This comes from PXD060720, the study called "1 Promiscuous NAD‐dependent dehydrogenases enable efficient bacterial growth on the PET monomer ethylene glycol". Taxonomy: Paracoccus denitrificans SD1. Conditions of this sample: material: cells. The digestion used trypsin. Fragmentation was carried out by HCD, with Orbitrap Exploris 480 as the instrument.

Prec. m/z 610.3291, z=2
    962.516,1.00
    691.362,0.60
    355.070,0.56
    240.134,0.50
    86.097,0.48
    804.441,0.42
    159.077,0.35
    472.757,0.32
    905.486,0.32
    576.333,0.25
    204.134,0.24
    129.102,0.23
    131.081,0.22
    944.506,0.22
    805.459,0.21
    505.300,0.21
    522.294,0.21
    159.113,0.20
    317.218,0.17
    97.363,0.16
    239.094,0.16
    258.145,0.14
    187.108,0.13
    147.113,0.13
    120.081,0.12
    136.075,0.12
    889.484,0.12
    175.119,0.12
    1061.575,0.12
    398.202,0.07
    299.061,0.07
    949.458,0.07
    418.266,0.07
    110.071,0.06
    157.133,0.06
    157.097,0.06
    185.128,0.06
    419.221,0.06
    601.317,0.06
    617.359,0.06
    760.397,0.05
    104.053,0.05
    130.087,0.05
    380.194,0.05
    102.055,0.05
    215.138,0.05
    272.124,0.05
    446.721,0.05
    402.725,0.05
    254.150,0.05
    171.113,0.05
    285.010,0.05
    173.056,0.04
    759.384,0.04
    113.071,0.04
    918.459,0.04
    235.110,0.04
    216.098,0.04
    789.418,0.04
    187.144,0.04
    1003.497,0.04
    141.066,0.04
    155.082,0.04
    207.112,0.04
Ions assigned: 147.113 y1; 204.134 y2; 317.218 y3; 418.266 y4; 505.300 y5; 576.333 y6; 691.362 y7; 804.441 y8; 402.725 y8^2; 905.486 y9; 962.516 y10; 1061.575 y11; 159.077 b2; 258.145 b3; 129.102 y1-H2O; 130.087 y1-NH3; 187.108 y2-NH3; 944.506 y10-H2O; 472.757 y10-H2O^2; 522.294 y11-H2O^2; 141.066 b2-H2O; 240.134 b3-H2O; 398.202 b5-H2O; 131.081 a2; 157.097 VG internal; 171.113 LG internal; 187.144 TL-CO internal; 215.138 TL internal; 86.097 immonium L/I
Suggested sequence: ASVGTLDASTLGK
Estimated confidence: 0.99
Mods: none; Elemental formula: C51H90N14O20; Intensity explained: 69%; Cleavages seen: 11 of 12; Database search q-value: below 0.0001; Source protein: Sarcosine oxidase, alpha subunit family (Pden_0515, A1AZD3); Species: Paracoccus denitrificans; Neutral mass: 1218.644 Da; Order not fixed by the main ion series: A1-S2